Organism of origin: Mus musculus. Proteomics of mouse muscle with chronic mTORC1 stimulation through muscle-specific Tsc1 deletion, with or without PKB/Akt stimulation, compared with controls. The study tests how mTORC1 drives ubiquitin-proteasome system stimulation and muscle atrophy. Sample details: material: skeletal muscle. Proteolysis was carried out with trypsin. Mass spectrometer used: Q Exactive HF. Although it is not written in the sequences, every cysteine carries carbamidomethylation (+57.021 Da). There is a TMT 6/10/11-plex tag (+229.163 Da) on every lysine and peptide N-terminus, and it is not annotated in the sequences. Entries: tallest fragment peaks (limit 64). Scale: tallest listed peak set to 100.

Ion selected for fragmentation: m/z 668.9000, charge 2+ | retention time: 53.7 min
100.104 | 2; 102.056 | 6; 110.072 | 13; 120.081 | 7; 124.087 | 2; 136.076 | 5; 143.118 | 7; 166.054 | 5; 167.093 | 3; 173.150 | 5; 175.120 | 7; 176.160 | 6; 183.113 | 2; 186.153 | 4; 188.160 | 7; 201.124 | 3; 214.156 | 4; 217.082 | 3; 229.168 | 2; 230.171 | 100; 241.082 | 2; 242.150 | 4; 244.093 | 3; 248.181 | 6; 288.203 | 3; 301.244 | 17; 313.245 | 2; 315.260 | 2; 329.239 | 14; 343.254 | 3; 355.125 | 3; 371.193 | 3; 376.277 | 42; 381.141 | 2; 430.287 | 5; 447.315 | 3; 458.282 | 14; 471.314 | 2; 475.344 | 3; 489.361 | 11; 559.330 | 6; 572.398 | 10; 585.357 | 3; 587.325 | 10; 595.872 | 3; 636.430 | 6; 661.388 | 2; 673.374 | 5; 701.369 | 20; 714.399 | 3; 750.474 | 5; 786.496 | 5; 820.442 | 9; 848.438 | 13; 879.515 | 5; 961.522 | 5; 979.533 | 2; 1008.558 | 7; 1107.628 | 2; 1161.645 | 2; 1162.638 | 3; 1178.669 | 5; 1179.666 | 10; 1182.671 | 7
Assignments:
- 102.056: imm. E
- 120.081: imm. F
- 230.171: tag ion
- 301.244: a1
- 329.239: b1
- 376.277: y1
- 430.287: a2
- 458.282: b2
- 489.361: y2
- 559.330: a3
- 587.325: b3
- 636.430: y3
- 673.374: a4
- 701.369: b4
- 750.474: y4
- 820.442: a5
- 848.438: b5
- 879.515: y5
- 961.522: b6
- 1008.558: y6
Plausible peptides:
* VEENFLK [99%]
Chemical formula: C56[13C]8H103N11[15N]2O17
Precursor error: +3.8 ppm
Cleavages seen: 6 of 6
Neutral mass: 1335.785 Da